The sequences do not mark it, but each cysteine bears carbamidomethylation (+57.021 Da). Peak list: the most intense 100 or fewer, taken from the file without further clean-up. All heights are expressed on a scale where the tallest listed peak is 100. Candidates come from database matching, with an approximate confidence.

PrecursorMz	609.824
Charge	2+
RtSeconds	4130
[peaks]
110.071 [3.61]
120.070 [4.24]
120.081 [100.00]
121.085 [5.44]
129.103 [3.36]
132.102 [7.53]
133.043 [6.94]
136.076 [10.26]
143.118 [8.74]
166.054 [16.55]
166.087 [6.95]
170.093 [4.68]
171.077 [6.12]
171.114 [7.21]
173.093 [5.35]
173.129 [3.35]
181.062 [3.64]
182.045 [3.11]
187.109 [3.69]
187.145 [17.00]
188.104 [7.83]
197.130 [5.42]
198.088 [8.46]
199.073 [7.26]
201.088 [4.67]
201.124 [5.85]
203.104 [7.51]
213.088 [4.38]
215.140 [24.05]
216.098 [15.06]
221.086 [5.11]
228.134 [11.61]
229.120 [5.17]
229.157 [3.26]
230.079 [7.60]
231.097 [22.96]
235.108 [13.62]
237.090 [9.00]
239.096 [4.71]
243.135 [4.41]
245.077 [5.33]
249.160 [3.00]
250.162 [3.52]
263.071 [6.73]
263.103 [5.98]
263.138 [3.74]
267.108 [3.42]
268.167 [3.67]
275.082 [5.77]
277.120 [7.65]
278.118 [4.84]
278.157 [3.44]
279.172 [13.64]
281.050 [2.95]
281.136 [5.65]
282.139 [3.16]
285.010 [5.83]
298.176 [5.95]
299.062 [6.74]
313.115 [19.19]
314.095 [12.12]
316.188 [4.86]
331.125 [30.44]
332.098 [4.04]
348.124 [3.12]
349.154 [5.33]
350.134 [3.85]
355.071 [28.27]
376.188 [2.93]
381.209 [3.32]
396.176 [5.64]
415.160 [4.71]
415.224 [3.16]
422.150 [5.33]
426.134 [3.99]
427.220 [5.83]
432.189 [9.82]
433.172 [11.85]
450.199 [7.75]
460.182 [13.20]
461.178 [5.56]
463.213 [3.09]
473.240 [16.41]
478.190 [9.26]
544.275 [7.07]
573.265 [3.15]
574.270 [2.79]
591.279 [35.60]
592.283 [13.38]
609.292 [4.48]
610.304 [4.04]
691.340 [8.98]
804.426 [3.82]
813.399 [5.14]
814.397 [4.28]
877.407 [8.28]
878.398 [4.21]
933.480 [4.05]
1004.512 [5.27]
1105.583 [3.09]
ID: ITAEIFAPNDK (confidence 0.99)
Modifications: none | Formula: C55H87N13O18 | Matched intensity: 25% | Cleavages seen: 7 of 10 | From protein: Oxysterol-binding protein (osbpl9, A0JMN8) | Protein positions: 607-617 | Organism: Danio rerio | Stretches of unproven order: I1-T2, N9-K11
Identified fragments: 120.081 = imm. F; 121.085 = imm. F iso1; 129.103 = y1-H2O; 187.145 = a2; 197.130 = b2-H2O; 215.140 = b2; 268.167 = b3-H2O; 376.188 = y3; 415.224 = b4; 473.240 = y4; 544.275 = y5; 691.340 = y6; 804.426 = y7; 933.480 = y8; 1004.512 = y9

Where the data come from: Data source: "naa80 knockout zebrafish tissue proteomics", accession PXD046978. The sample is from Danio rerio. Tissue lysis in NP-40 buffer, reduction/alkylation, protein aggregation capture on magnetic beads, trypsin/LysC digestion, C18 desalting; nanoLC 50 cm C18, 195 min gradient, Orbitrap Exploris 480 DDA Top15 HCD. The sample: material: gut; genotype: wild type. Protease used: trypsin. Precursors were fragmented using HCD; instrument: Orbitrap Exploris 480.